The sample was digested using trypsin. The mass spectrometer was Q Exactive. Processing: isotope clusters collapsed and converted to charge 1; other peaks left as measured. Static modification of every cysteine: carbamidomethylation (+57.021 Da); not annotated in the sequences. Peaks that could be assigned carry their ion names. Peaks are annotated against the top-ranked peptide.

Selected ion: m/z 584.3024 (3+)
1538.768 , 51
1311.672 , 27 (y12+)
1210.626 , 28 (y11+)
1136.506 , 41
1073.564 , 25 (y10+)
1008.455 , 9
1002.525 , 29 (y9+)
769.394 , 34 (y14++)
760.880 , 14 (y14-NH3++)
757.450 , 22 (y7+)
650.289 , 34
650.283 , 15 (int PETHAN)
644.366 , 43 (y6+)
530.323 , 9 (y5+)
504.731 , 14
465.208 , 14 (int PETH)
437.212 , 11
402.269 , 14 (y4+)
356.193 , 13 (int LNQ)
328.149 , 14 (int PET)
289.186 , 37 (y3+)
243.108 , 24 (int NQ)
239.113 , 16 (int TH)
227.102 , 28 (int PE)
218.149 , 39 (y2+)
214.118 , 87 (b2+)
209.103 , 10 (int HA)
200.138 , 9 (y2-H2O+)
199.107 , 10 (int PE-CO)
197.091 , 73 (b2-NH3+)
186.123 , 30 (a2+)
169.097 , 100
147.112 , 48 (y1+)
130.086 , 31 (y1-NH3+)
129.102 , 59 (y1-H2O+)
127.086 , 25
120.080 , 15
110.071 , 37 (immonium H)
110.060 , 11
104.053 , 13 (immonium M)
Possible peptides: {"VNPETHANMLNQLAAK": "confident"}
PTMs: none; Molecular formula: C74H123N23O24S; Theoretical neutral mass: 1749.8832 Da; Error: +1.2 ppm; Backbone bonds with an ion: 12 of 15; Measured neutral mass: 1749.885 Da